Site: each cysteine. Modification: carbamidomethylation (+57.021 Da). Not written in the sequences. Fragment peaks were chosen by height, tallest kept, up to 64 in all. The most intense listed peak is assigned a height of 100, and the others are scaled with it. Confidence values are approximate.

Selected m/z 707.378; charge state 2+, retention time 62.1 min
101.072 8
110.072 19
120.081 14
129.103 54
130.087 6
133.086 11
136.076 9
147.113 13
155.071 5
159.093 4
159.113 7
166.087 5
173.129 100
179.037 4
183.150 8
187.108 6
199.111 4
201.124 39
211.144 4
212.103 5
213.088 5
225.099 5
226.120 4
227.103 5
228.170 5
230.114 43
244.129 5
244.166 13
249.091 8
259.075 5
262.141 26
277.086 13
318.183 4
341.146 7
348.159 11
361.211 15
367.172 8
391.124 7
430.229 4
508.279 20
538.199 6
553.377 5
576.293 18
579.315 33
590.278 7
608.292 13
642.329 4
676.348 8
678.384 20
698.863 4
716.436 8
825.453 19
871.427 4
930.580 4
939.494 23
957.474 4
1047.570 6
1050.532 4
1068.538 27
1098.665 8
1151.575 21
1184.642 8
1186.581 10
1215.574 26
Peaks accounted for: 230.114 (y2 +PN), 367.172 (y3 +H), 871.427 (y7), 1186.581 (y10 +SDL), 228.170 (b2 +KV), 430.229 (b4 +SD), 1047.570 (b9), 1184.642 (b10 +H), 212.103 (y2-H2O), 213.088 (y2-NH3), 211.144 (b2-NH3), 698.863 (prec-NH3^2), 110.072 (immonium H), 136.076 (immonium Y)
Candidate: KVSDLYDLIHPN - likely
Measured neutral mass: 1412.741 Da

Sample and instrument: The proteins underwent trypsin digestion. Data were collected with HCD fragmentation on Q Exactive.